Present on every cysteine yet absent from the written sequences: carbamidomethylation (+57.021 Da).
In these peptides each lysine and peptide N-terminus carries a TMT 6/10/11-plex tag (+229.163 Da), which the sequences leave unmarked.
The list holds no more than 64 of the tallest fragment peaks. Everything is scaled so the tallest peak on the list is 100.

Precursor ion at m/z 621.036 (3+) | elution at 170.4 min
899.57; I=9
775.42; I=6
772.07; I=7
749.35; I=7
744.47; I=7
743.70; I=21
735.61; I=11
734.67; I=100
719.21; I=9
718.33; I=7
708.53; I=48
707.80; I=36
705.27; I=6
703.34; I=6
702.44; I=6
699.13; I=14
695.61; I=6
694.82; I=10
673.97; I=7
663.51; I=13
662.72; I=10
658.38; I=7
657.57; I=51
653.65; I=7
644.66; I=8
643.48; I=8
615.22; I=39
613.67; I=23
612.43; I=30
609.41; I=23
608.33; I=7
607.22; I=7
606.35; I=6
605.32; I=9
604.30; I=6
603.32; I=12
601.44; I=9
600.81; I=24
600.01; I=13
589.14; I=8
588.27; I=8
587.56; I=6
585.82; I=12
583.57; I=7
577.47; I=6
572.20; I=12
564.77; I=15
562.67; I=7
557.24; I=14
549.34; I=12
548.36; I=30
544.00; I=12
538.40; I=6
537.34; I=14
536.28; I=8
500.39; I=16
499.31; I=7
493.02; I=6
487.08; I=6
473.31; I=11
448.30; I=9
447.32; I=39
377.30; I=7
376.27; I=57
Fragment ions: 376.27: y1, 447.32: y2, 548.36: y3, 718.33: y5, 775.42: y6, 473.31: y8++, 499.31: b3, 612.43: b4, 544.00: b9++, 572.20: b10++, 600.81: b11++, 657.57: b12++, 707.80: b13++, 743.70: b14++, 643.48: y4-H2O, 699.13: b13-H2O++, 734.67: b14-H2O++, 615.22: parent-H2O+++, 377.30: y1 isotope, 448.30: y2 isotope, 549.34: y3 isotope
Peptide: VAVICGSGLGGLTAK (99%)
Modifications: only the fixed ones
Bonds covered: 9 of 14
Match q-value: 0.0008
Species: Rattus norvegicus
Precursor neutral mass: 1860.086 Da
Order not fixed by the main ion series: V1-V3, C5-S7, G8-L9

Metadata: Material from Rattus norvegicus was analysed. Enzyme: trypsin. Mass spectrometer Orbitrap Fusion Lumos, fragmentation CID. Fragments were measured at unit resolution, so match them within 0.5 m/z.